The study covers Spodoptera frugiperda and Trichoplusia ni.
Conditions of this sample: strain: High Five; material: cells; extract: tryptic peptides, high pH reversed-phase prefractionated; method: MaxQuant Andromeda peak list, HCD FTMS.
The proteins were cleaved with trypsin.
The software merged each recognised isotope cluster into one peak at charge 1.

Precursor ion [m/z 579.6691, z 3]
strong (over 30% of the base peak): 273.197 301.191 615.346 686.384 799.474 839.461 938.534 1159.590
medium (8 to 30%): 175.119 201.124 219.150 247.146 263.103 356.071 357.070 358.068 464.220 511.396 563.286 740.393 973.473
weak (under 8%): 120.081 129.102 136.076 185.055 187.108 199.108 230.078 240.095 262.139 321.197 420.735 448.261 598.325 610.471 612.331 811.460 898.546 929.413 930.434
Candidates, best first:
* KPSDALAGVVLAPTLER, probability 90%
Mods: none | Precursor mass error: +1.3 ppm | Backbone bonds with an ion: 7 of 16 | Observed mass: 1735.985 Da | Order taken from the database: K1-L6, A7-G8, P13-E16
Fragment matches: y1 175.119; internal PT 199.108; y5-NH3 598.325; b6 612.331; y5 615.346; y6 686.384; b8 740.393; y7 799.474; b9 839.461; y8 898.546; b10 938.534